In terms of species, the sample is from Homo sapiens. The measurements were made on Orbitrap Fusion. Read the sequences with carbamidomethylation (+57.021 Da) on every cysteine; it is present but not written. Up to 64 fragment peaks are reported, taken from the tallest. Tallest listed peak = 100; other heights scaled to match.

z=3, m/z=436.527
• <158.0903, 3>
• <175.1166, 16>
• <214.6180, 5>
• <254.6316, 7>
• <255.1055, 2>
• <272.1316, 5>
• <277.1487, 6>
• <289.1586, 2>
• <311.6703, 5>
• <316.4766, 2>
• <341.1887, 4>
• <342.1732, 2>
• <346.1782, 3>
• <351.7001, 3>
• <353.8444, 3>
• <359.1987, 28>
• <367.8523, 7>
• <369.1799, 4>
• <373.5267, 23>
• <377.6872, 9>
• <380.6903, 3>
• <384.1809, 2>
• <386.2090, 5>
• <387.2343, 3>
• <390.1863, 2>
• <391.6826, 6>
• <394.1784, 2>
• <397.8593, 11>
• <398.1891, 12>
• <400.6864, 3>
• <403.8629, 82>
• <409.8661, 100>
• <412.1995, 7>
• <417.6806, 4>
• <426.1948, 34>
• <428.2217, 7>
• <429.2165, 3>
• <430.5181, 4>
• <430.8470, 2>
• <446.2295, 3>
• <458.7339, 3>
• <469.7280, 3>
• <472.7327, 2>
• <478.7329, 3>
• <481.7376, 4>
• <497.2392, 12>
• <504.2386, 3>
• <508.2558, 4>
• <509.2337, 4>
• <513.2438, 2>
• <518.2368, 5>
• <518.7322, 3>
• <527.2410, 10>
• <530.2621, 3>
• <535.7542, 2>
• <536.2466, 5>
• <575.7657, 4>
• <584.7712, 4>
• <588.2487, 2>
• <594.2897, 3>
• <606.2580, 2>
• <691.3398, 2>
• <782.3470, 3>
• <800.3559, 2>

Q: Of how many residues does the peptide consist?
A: 10 residues in total.

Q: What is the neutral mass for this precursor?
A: The m/z less the proton mass (1.00728), all multiplied by 3, is 1306.559 Da.

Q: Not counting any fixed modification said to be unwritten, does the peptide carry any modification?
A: Yes, the peptide carries phosphorylation on S7.

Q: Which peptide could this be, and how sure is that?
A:
1. RDRPPCS[Phospho]PSR (99%)

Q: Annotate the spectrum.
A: 158.09 y1-NH3; 175.12 y1; 214.62 b3^2; 254.63 b4-NH3^2; 255.11 b2-NH3; 272.13 b2; 311.67 b5^2; 341.19 y3-H2O; 342.17 y3-NH3; 359.20 y3; 369.18 int. DRP; 391.68 b6^2; 403.86 prec-H3PO4^3; 426.19 b7-H3PO4^2; 428.22 b3; 430.52 prec-H2O^3; 430.85 prec-NH3^3; 469.73 y8-H3PO4^2; 508.26 b4-NH3; 518.24 b9-H3PO4^2; 518.73 b9-H3PO4^2 iso1; 527.24 y9-H3PO4^2; 588.25 y5-H3PO4; 782.35 b6

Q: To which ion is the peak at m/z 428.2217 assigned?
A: What appears at m/z 428.2217 is b3, namely the first 3 residues (RDR), charge 1+.